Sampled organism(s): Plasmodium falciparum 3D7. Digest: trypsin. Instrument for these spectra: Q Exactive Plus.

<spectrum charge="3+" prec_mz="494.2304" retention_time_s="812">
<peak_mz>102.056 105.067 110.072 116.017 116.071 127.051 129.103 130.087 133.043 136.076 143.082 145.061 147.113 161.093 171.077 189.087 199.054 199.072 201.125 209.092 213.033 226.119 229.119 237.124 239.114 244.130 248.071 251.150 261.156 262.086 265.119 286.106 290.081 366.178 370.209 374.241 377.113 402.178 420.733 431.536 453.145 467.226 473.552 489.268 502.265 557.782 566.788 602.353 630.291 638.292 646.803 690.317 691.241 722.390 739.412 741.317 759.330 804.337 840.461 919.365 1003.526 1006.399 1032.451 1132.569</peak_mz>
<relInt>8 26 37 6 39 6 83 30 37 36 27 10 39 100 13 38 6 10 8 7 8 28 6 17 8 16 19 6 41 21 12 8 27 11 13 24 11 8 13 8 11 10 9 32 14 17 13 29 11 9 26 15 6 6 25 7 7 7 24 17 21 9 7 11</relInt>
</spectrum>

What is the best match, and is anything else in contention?
TSC[+57.0215]EYTHIDINK
Confidence in the match: confident, 99%

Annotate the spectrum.
102.056 imm(E), 110.072 imm(H), 129.103 y(1)-H2O, 130.087 y(1)-NH3, 133.043 imm(C(cam)), 136.076 imm(Y), 147.113 y(1), 161.093 a(2), 171.077 b(2)-H2O, 189.087 b(2), 201.125 internal ID-CO, 229.119 internal ID, 237.124 internal YT-CO, 239.114 internal TH, 244.130 y(2)-NH3, 248.071 internal SC[+57.0215], 251.150 internal HI, 261.156 y(2), 262.086 internal C[+57.0215]E-CO, 265.119 internal YT, 290.081 internal C[+57.0215]E, 366.178 internal HID, 370.209 y(6) 2+, 374.241 y(3), 377.113 internal SC[+57.0215]E, 402.178 internal YTH, 420.733 y(7) 2+, 431.536 y(10) 3+, 453.145 internal C[+57.0215]EY, 467.226 internal THID, 489.268 y(4), 502.265 y(8) 2+, 557.782 y(9)-H2O 2+, 566.788 y(9) 2+, 602.353 y(5), 638.292 y(10)-NH3 2+, 646.803 y(10) 2+, 690.317 y(11) 2+, 722.390 y(6)-NH3, 739.412 y(6), 840.461 y(7), 1003.526 y(8), 1132.569 y(9)